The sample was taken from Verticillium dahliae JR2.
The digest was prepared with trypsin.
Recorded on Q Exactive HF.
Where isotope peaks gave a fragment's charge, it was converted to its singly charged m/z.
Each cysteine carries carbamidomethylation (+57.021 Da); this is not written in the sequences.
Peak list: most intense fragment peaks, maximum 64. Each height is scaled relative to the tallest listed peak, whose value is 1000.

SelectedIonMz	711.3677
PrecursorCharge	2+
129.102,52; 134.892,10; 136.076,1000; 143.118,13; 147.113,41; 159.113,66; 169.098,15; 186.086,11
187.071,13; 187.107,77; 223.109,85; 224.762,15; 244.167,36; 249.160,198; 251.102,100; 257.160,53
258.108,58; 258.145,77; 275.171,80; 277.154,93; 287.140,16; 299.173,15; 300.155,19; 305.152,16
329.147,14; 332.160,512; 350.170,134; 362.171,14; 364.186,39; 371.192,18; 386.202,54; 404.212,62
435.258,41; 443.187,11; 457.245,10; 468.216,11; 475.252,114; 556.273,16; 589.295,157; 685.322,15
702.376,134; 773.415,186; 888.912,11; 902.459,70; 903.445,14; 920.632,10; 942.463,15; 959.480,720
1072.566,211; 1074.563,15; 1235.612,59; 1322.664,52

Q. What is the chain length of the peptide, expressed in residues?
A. The peptide has 13 residues.

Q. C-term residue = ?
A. Lysine (K)

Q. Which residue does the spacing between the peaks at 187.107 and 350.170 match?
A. The residue matching the gap of 163.063 is tyrosine (Y), residue mass 163.063.

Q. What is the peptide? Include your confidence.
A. VSYLGEALNAEQK
ID confidence: firm

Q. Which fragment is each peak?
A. 129.102: y1-H2O+, 136.076: imm Y, 147.113: y1+, 159.113: a2+, 169.098: b2-H2O+, 186.086: internal NA, 187.071: internal GE, 187.107: b2+, 223.109: internal SY-CO, 249.160: internal YL-CO, 251.102: internal SY, 257.160: y2-H2O+, 258.108: internal EQ, 258.145: y2-NH3+, 275.171: y2+, 277.154: internal YL, 299.173: internal ALN, 300.155: internal LGE, 329.147: internal AEQ, 332.160: b3-H2O+, 350.170: b3+, 364.186: internal SYL, 371.192: internal LGEA, 386.202: y3-H2O+, 404.212: y3+, 443.187: internal NAEQ, 457.245: y4-H2O+, 475.252: y4+, 589.295: y5+, 702.376: y6+, 773.415: y7+, 902.459: y8+, 942.463: y9-NH3+, 959.480: y9+, 1072.566: y10+, 1235.612: y11+, 1322.664: y12+

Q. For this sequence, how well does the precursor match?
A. Error +0.7 ppm vs. calculated m/z 711.3672.